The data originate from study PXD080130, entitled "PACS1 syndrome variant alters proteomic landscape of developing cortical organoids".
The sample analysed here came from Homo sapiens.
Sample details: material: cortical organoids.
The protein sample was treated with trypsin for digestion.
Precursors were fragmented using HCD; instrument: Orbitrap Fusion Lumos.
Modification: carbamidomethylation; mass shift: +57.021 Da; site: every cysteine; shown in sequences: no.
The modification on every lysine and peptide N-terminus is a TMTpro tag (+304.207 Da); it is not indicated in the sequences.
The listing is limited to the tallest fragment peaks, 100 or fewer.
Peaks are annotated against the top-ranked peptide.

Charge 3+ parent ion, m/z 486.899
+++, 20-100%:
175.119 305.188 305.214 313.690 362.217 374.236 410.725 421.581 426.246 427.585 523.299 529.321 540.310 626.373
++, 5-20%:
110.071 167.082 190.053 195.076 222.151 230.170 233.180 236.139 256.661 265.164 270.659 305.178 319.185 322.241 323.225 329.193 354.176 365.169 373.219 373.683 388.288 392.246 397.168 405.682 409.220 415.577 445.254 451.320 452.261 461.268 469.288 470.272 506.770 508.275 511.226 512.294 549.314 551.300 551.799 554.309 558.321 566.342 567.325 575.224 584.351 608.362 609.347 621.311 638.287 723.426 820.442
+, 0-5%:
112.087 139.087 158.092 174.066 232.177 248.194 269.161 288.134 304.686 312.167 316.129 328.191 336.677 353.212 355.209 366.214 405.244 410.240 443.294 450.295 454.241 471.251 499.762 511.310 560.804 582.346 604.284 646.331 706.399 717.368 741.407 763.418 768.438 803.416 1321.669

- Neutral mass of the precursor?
  Take the m/z, subtract 1.00728, multiply what remains by 3, and you get 1457.675 Da.

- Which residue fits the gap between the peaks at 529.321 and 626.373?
  Here the gap is 97.052, a match for proline (P) with its residue mass of 97.053.

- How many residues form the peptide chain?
  9 amino acid residues.

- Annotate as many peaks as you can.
  112.087 is immonium R-NH3, 158.092 is y1-NH3, 175.119 is y1, 265.164 is y4++, 304.686 is y5-H2O++, 305.178 is y5-NH3++, 305.214 is intact tag, 313.690 is y5++, 353.212 is y6-H2O++, 355.209 is int. PTR, 362.217 is y6++, 445.254 is y8-H3PO4++, 452.261 is int. PPTR, 454.241 is prec-H3PO4+++, 511.310 is y4-H2O, 512.294 is y4-NH3, 529.321 is y4, 549.314 is int. PPPTR, 608.362 is y5-H2O, 609.347 is y5-NH3, 626.373 is y5, 638.287 is b3-H3PO4, 706.399 is y6-NH3, 723.426 is y6

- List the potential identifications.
  S[Phospho]PS[Phospho]PPPTRR
Estimated confidence: 99%
Also possible: none

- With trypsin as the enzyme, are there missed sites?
  Uncut after R8; total 1.